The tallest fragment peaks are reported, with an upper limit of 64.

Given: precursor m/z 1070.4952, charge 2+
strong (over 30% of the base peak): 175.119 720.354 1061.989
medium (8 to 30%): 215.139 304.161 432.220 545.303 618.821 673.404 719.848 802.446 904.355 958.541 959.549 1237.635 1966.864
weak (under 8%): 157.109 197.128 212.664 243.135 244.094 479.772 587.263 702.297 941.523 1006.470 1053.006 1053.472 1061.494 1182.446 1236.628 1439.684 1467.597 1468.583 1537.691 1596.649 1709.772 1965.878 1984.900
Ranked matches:
#1 EIENTDSDYDREKLQER (confidence 99%)
Mods: none
Chemical formula: C87H138N26O37
Calculated mass: 2138.9716 Da
Precursor mass error: +2.0 ppm
Neutral mass: 2138.976 Da
Assignments: 157.109 = y1-H2O; 175.119 = y1; 215.139 = a2; 243.135 = b2; 244.094 = int. EN; 304.161 = y2; 432.220 = y3; 545.303 = y4; 587.263 = b5; 618.821 = y9 2+; 673.404 = y5; 702.297 = b6; 719.848 = y11 2+; 802.446 = y6; 904.355 = b8; 941.523 = y7-NH3; 958.541 = y7; 959.549 = y7 isotope; 1061.494 = p-H2O 2+; 1061.989 = p-NH3 2+; 1182.446 = b10; 1236.628 = y9; 1467.597 = b12; 1965.878 = b16

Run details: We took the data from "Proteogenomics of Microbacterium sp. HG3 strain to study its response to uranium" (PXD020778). Sample from Microbacterium sp. The sample: strain: HG3. Proteolysis was carried out with trypsin. Acquired on Q Exactive HF.